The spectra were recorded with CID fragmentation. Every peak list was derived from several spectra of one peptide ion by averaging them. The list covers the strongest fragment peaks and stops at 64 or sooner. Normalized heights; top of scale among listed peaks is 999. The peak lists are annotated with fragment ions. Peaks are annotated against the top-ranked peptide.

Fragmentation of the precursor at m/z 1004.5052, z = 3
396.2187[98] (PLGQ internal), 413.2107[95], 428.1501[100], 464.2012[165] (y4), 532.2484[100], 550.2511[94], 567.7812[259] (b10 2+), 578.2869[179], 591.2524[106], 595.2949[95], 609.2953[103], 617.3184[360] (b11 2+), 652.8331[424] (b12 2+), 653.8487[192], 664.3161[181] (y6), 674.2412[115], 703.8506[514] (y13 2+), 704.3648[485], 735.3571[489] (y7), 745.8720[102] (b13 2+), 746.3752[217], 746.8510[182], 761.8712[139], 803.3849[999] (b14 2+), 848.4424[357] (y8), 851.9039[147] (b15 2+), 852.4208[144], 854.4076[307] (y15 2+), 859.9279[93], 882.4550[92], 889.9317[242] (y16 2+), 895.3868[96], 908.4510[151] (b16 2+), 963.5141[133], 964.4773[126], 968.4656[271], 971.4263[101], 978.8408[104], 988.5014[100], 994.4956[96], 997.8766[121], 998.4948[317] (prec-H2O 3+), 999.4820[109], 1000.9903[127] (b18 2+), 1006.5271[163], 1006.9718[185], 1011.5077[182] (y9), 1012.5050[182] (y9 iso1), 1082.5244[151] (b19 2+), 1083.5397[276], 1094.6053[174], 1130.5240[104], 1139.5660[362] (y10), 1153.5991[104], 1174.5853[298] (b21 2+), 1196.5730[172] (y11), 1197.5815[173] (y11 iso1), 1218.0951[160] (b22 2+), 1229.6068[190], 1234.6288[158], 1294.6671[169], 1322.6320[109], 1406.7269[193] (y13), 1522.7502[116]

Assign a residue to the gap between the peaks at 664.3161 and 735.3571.
Difference 71.0410, in line with alanine (A) (residue mass 71.0371).

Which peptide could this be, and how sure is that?
LEGHLHYVQGVAWDPLGQYIASLSSDR
Confidence: 99%

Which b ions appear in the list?
b10, b11, b12, b13, b14, b15, b16, b18, b19, b21 and b22.

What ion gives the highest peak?
The ion b14 2+ accounts for m/z 803.3849: the first 14 residues (LEGHLHYVQGVAWD), charge 2+.

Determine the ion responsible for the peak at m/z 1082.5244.
m/z 1082.5244 = b19 2+; the first 19 residues (LEGHLHYVQGVAWDPLGQY), charge 2+.